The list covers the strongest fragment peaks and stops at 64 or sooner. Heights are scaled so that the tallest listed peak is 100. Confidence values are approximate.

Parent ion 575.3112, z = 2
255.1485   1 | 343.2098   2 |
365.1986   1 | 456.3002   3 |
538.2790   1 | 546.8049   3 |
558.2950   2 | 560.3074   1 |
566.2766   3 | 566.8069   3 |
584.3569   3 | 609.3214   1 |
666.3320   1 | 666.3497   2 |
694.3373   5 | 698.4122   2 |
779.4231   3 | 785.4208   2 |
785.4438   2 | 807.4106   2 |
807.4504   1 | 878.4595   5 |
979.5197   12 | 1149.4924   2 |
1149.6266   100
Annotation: 343.21 -> y3+, 456.30 -> y4+, 584.36 -> y5+, 698.41 -> y6+, 785.44 -> y7+, 979.52 -> y8+, 546.80 -> y9++, 365.20 -> b3+, 566.28 -> b5+, 694.34 -> b6+, 807.41 -> b7+, 878.46 -> b8+, 255.15 -> y2-NH3+, 538.28 -> a5+, 779.42 -> a7+, 566.81 -> prec-NH3++, 1149.63 -> prec+
Candidates, best first:
1) GLH[Carbamidomethyl]SNQIAPR - 90%
Mods: carbamidomethylation on H3
Observed mass: 1148.608 Da

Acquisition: The sample was taken from Arabidopsis thaliana. The study seeks proteins that interact with the kinase BSK1 in Arabidopsis. The sample: material: seedlings; time: 10 days; extract: anti-GFP immunoprecipitation. Protein cleavage by trypsin. Instrument used: timsTOF Pro. Fragmentation used: CID.